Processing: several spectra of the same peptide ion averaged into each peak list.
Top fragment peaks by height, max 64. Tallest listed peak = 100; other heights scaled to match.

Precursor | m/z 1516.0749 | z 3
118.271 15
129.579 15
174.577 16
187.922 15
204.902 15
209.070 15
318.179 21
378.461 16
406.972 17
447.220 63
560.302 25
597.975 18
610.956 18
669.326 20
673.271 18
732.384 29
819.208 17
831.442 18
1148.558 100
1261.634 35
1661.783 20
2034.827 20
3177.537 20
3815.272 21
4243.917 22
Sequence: SVIGNSEMVAVTYEGFTTDLSVGN(deam)TVLVDDGLIGMEVTAIEGNK - 55%; else SVIGN(deam)SEMVAVTYEGFTTDLSVGNTVLVDDGLIGMEVTAIEGNK - 5%
Fragment assignments (first sequence): 1148.558 y11, 447.220 y4, 1261.634 y12, 732.384 y7, 560.302 y5, 318.179 y3, 1661.783 y16, 3177.537 y31-18, 669.326 b7-18, 831.442 y8

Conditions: The specimen is from Escherichia coli. The method of fragmentation was HCD.